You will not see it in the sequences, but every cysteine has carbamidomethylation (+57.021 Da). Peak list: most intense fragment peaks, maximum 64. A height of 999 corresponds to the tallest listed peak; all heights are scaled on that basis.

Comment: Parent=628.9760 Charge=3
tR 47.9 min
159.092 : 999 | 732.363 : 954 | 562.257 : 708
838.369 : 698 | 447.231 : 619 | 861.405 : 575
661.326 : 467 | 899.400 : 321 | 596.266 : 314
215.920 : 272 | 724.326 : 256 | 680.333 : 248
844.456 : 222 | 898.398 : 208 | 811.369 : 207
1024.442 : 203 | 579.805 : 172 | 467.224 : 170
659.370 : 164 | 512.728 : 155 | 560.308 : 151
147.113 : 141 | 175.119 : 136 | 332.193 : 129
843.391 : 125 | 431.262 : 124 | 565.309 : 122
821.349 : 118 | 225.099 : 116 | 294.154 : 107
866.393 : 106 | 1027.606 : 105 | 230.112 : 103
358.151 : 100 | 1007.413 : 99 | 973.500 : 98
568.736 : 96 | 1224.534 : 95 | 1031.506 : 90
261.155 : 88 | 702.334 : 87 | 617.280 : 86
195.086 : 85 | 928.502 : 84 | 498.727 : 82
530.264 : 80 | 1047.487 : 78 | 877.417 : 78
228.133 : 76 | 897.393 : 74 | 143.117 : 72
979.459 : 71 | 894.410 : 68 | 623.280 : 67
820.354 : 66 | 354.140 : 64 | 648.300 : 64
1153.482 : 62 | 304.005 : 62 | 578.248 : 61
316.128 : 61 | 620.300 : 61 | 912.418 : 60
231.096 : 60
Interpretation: GHVTGIDMTEGQVEVANK - 99%
Formula: C78H129N23O29S; Calculated mass: 1883.9047 Da; Mass error: +0.8 ppm; Explained intensity: 22%; Bonds covered: 13 of 17; Taxon: Bos taurus; Measured neutral mass: 1883.906 Da; Order not shown by the fragments: G1-H2, T4-I6, G11-Q12
What each peak is:
159.092 : 999 unknown | 732.363 : 954 unknown | 562.257 : 708 unknown
838.369 : 698 unknown | 447.231 : 619 unknown | 861.405 : 575 b17-NH3++
661.326 : 467 unknown | 899.400 : 321 unknown | 596.266 : 314 unknown
215.920 : 272 unknown | 724.326 : 256 unknown | 680.333 : 248 b7
844.456 : 222 y8 | 898.398 : 208 unknown | 811.369 : 207 b8
1024.442 : 203 unknown | 579.805 : 172 unknown | 467.224 : 170 unknown
659.370 : 164 y6 | 512.728 : 155 unknown | 560.308 : 151 y5
147.113 : 141 y1 | 175.119 : 136 unknown | 332.193 : 129 y3
843.391 : 125 unknown | 431.262 : 124 y4 | 565.309 : 122 b6
821.349 : 118 unknown | 225.099 : 116 unknown | 294.154 : 107 b3
866.393 : 106 unknown | 1027.606 : 105 unknown | 230.112 : 103 unknown
358.151 : 100 unknown | 1007.413 : 99 unknown | 973.500 : 98 y9
568.736 : 96 unknown | 1224.534 : 95 unknown | 1031.506 : 90 unknown
261.155 : 88 y2 | 702.334 : 87 unknown | 617.280 : 86 unknown
195.086 : 85 b2 | 928.502 : 84 unknown | 498.727 : 82 unknown
530.264 : 80 unknown | 1047.487 : 78 unknown | 877.417 : 78 unknown
228.133 : 76 unknown | 897.393 : 74 unknown | 143.117 : 72 unknown
979.459 : 71 unknown | 894.410 : 68 b9-H2O | 623.280 : 67 unknown
820.354 : 66 unknown | 354.140 : 64 unknown | 648.300 : 64 unknown
1153.482 : 62 unknown | 304.005 : 62 unknown | 578.248 : 61 unknown
316.128 : 61 unknown | 620.300 : 61 unknown | 912.418 : 60 b9
231.096 : 60 unknown
Probable co-eluting peptide: HSELEQNWEAVDGSQR/3 at m/z 628.95, with y1 175.119, b2 225.099, b3 354.140, y4 447.231, b4 467.224, y5 562.257, b5 596.266, y6 661.326, b6 724.326, y7 732.363, b7 838.369, b8 1024.442, y9 1047.487, b9 1153.482, b10 1224.534

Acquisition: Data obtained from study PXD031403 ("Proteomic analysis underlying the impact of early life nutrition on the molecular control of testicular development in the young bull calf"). This sample is of Bos taurus origin. The sample: material: testes parenchyma. Protein cleavage by trypsin. Fragmentation: HCD; instrument: Q Exactive.